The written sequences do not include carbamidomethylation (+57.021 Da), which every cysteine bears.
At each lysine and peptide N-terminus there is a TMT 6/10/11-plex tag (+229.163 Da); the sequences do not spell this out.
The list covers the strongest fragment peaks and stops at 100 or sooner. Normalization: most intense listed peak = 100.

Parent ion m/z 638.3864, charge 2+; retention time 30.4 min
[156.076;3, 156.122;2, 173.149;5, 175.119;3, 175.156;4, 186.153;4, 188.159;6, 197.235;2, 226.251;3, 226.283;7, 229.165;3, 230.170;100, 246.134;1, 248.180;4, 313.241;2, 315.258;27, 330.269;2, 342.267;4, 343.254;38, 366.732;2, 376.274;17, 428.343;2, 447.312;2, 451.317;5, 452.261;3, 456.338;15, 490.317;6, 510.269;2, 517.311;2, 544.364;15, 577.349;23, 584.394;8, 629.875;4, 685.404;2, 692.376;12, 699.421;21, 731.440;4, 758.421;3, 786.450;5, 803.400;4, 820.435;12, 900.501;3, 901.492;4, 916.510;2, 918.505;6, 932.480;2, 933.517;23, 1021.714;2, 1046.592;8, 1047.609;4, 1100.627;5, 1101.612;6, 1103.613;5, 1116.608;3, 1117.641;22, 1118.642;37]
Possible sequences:
1. IIQDSNK - 80%
2. LLQDSNK - 15%
I/L variants: identical fragment masses.
Precursor neutral mass: 1274.758 Da
Fragment ions (first sequence):
| m/z | ion |
|---|---|
| 376.274 | y1 |
| 490.317 | y2 |
| 577.349 | y3 |
| 692.376 | y4 |
| 820.435 | y5 |
| 933.517 | y6 |
| 343.254 | b1 |
| 456.338 | b2 |
| 584.394 | b3 |
| 699.421 | b4 |
| 786.450 | b5 |
| 900.501 | b6 |
| 803.400 | y5-17 |
| 315.258 | a1 |
| 428.343 | a2 |
| 629.875 | precursor-17^2+ |
| 230.170 | whole tag |

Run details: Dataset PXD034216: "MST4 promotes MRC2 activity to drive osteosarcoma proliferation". Organism: Homo sapiens. The sample: strain: SaOS-2; material: osteosarcoma cells; tmt mix: MST4 overexpression and empty vector control, three replicates each. The proteins were cleaved with trypsin. The mass spectrometer used was Orbitrap Fusion, with HCD as the fragmentation method.